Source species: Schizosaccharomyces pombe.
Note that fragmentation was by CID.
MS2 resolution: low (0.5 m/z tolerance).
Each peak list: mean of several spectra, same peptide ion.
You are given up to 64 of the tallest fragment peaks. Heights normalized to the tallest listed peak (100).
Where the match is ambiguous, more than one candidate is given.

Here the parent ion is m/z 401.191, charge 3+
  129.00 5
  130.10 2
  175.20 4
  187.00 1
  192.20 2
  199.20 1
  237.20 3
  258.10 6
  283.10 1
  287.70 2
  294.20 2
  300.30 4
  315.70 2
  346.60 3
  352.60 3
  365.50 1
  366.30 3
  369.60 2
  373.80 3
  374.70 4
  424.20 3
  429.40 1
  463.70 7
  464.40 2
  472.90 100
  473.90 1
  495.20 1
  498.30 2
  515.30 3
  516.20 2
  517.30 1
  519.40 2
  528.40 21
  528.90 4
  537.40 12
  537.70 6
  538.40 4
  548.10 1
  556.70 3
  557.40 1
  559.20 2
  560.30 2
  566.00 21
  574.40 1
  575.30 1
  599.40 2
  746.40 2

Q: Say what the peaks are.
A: y1 at 175.20, y5^2 at 300.30, y6^2 at 373.80, y7^2 at 424.20, y8^2 at 472.90, y8^3 at 315.70, y9^2 at 537.40, y10^2 at 566.00, b2 at 129.00, b3 at 258.10, y2-H2O at 294.20, y3-NH3 at 366.30, y9-H2O^2 at 528.40

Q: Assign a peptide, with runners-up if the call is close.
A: AGEPTFTDAHR
Posterior probability: 99%
Other possibilities: none

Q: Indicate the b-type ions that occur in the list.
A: b2 and b3.

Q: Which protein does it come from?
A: Pre-mRNA-splicing factor srp2 (srp2, P78814), residues 121 to 131.

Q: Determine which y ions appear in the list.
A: y1, y5, y6, y7, y8, y9 and y10.

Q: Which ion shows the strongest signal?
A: That peak, m/z 472.90, is y8^2: the last 8 residues (PTFTDAHR), charge 2+.